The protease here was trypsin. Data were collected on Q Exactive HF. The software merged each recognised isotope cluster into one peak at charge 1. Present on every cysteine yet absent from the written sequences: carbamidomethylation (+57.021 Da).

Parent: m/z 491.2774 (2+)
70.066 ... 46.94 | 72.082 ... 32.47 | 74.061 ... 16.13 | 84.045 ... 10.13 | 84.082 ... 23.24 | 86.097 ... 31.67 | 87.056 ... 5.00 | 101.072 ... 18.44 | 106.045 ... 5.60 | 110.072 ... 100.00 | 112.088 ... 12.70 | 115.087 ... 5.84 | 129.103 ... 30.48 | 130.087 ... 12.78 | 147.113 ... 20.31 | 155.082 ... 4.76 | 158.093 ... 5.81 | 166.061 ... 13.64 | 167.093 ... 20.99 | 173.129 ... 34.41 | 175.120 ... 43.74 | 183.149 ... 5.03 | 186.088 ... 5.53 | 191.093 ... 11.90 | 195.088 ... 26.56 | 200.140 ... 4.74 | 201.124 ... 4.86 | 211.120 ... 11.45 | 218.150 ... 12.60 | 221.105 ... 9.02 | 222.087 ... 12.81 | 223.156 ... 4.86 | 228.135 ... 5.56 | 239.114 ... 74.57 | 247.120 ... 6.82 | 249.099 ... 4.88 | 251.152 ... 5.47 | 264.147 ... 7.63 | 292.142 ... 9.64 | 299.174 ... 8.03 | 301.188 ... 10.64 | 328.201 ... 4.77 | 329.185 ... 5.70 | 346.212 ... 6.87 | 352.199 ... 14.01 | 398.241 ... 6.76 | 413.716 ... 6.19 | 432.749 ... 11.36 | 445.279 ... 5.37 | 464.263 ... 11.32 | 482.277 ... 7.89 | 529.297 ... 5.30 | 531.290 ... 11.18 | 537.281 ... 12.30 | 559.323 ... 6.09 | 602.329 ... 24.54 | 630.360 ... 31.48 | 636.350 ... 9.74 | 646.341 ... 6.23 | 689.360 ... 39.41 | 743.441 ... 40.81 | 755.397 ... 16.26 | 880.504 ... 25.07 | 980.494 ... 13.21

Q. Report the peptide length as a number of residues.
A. Residues: 9.

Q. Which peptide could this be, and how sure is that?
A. {"THLANVQAK": "99%"}

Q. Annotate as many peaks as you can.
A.
147.113	y1 +K
218.150	y2 +A
346.212	y3 +Q
445.279	y4 +V
559.323	y5 +N
630.360	y6 +A
743.441	y7 +L
880.504	y8 +H
239.114	b2 +TH
352.199	b3 +L
537.281	b5 +AN
636.350	b6 +V
129.103	y1-H2O
130.087	y1-NH3
200.140	y2-H2O
201.124	y2-NH3
328.201	y3-H2O
329.185	y3-NH3
221.105	b2-H2O
74.061	a1
211.120	a2
482.277	precursor-H2O^2+
158.093	internal-AN-CO
186.088	internal-AN
223.156	internal-HL-CO
228.135	internal-VQ
251.152	internal-HL
299.174	internal-LAN
398.241	internal-LANV
72.082	imm. V
84.045	imm. Q-NH3
84.082	imm. K-NH3
86.097	imm. L/I
87.056	imm. N
101.072	imm. Q
110.072	imm. H

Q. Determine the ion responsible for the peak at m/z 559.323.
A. m/z 559.323 is labelled y5, which refers to the last 5 residues (NVQAK), charge 1+.

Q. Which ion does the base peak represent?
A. m/z 110.072 is due to imm. H, that is, the immonium ion of histidine.

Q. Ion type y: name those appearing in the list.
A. y1, y2, y3, y4, y5, y6, y7 and y8.

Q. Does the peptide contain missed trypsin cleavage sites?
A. None present.